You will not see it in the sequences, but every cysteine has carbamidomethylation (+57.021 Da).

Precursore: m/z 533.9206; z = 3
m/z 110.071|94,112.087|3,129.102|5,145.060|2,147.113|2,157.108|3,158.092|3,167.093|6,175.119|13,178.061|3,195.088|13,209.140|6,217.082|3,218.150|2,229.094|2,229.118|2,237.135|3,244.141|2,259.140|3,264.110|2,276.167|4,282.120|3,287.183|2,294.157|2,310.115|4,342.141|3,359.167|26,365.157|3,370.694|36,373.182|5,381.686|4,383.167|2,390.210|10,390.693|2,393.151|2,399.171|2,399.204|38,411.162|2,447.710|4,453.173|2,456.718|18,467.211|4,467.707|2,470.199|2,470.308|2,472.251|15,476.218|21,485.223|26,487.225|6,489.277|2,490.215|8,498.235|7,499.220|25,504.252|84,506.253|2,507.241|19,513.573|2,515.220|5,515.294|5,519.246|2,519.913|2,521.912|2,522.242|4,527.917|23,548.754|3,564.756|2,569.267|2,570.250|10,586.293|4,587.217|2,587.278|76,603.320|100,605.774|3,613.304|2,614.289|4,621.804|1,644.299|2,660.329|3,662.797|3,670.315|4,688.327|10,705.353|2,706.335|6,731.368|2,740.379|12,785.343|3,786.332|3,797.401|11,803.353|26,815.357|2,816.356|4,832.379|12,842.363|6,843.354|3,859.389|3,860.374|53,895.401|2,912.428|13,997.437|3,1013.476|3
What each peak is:
m/z 603.320: y_5
m/z 110.071: immonium H
m/z 504.252: y_4
m/z 587.278: b_5
m/z 860.374: b_8
m/z 399.204: y_7++
m/z 370.694: y_6++
m/z 803.353: b_7
m/z 359.167: b_3
m/z 499.220: b_9++
m/z 527.917: precursor-H2O+++
m/z 507.241: y_9++
m/z 456.718: y_8++
m/z 472.251: b_4
m/z 195.088: int GH
m/z 175.119: y_1
m/z 912.428: y_8
m/z 740.379: y_6
m/z 832.379: a_8
m/z 797.401: y_7
m/z 688.327: b_6
m/z 390.210: y_3
m/z 570.250: b_5-NH3
m/z 490.215: b_9-H2O++
m/z 498.235: y_9-H2O++
m/z 167.093: int GH-CO
m/z 842.363: b_8-H2O
m/z 487.225: y_4-NH3
m/z 209.140: int HV-CO
m/z 373.182: y_3-NH3
m/z 276.167: y_2
m/z 447.710: y_8-H2O++
m/z 586.293: y_5-NH3
m/z 310.115: int N[+0.9840]GH
m/z 670.315: b_6-H2O
m/z 997.437: b_9
m/z 843.354: b_8-NH3
m/z 112.087: immonium R-NH3
m/z 158.092: y_1-NH3
m/z 605.774: b_11++
m/z 786.332: b_7-NH3
m/z 237.135: int HV
m/z 662.797: b_12++
m/z 548.754: b_10++
m/z 660.329: a_6
m/z 259.140: y_2-NH3
m/z 1013.476: y_9
m/z 217.082: int DT
m/z 157.108: y_1-H2O
m/z 342.141: b_3-NH3
m/z 785.343: b_7-H2O
m/z 294.157: int GHV
m/z 244.141: b_2
m/z 569.267: b_5-H2O
m/z 895.401: y_8-NH3
m/z 411.162: int TN[+0.9840]GH
m/z 390.693: y_7-NH3++
m/z 229.118: int DI
m/z 229.094: int NN
m/z 564.756: y_10++
Peptide: RSDIDTN[+0.9840]GHVNNTR [confident]
Modifications: deamidation on N7
Molecular formula: C62H102N24O26
Calculated mass: 1598.7397 Da
Matched intensity: 85%
Bonds covered: 12 of 13
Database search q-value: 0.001
Measured neutral mass: 1598.740 Da
Order not fixed by the main ion series: R1-S2

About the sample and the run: Proteins were cut into peptides with trypsin. Instrument: Orbitrap Exploris 480 (fragmentation by HCD).